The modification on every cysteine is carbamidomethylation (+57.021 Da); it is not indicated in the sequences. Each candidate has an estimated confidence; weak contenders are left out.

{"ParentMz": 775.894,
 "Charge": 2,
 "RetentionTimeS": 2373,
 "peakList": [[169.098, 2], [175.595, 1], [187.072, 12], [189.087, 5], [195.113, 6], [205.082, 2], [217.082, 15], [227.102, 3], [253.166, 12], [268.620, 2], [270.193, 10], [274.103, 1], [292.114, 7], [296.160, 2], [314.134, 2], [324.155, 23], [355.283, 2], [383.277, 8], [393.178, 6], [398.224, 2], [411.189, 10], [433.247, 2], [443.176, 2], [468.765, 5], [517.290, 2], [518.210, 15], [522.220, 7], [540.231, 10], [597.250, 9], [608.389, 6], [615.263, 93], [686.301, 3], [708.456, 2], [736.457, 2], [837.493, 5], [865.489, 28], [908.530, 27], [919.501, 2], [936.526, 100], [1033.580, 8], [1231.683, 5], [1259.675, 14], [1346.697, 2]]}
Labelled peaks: 169.098 -> int AP, 187.072 -> y2-H2O, 189.087 -> int ES-CO, 195.113 -> int PP, 205.082 -> y2, 217.082 -> int ES, 227.102 -> int PE, 253.166 -> b2-NH3, 270.193 -> b2, 274.103 -> y3-H2O, 292.114 -> y3, 314.134 -> int PES, 324.155 -> int PPE, 355.283 -> a3, 383.277 -> b3, 411.189 -> int PPES, 433.247 -> b7^2, 443.176 -> int PESE, 468.765 -> b8^2, 517.290 -> b9^2, 518.210 -> y5, 540.231 -> int PPESE, 597.250 -> y6-H2O, 608.389 -> b5, 615.263 -> y6, 686.301 -> y7, 837.493 -> a7, 865.489 -> b7, 908.530 -> a8, 919.501 -> b8-NH3, 936.526 -> b8, 1033.580 -> b9, 1231.683 -> a11, 1259.675 -> b11, 1346.697 -> b12
Sequence: LRLPQQEAPPESEG 99%
Mods: none; Molecular formula: C66H107N19O24; Matched intensity: 95%; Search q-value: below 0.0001; Source protein: CBS domain containing protein (Pden_3694, A1B8B7); Protein positions: 297-310; Species: Paracoccus denitrificans; Order taken from the database: L1-R2, P4-Q5, Q6-E7, P10-E11, E13-G14

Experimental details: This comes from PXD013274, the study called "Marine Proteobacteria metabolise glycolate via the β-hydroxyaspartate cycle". Material from Paracoccus denitrificans PD1222 was analysed. The protease here was trypsin. Mass spectrometer: Q Exactive.